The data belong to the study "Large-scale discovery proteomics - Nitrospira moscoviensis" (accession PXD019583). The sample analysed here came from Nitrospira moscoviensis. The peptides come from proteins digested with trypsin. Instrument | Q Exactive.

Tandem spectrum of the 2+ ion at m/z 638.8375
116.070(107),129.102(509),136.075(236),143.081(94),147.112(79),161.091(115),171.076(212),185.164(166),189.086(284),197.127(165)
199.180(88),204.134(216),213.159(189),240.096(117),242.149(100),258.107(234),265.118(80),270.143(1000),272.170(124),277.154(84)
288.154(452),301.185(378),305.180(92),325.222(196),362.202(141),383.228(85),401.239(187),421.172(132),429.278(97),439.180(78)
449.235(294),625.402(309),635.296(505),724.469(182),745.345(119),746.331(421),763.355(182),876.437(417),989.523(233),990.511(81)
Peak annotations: y1 +K at 147.112 | y2 +G at 204.134 | y3 +T at 305.180 | y4 +G at 362.202 | y5 +S at 449.235 | y7 +GE at 635.296 | y8 +Q at 763.355 | y9 +L at 876.437 | y10 +L at 989.523 | b2 +ST at 189.086 | b3 +V at 288.154 | b4 +L at 401.239 | y1-H2O at 129.102 | y8-H2O at 745.345 | y8-NH3 at 746.331 | b2-H2O at 171.076 | b3-H2O at 270.143 | b4-H2O at 383.228 | a2 at 161.091 | internal VL-CO at 185.164 | internal VL at 213.159 | internal LQ at 242.149
Likeliest peptide: STVLLQGESGTGK
Match confidence: 99%
Precursor mass error: -5.2 ppm
Backbone bonds with an ion: 10 of 12
Source protein: Acetoacetate metabolism regulatory protein AtoC (atoC, A0A0K2G9H9)
Residues: 166-178
Taxon: Nitrospira moscoviensis
Order taken from the database: S1-T2, G7-E8
Another precursor seems to contribute: SSTYIVPVKPGK [z=2] - y3 at 301.185 | y4 at 429.278 | b4 at 439.180 | y6 at 625.402 | y7 at 724.469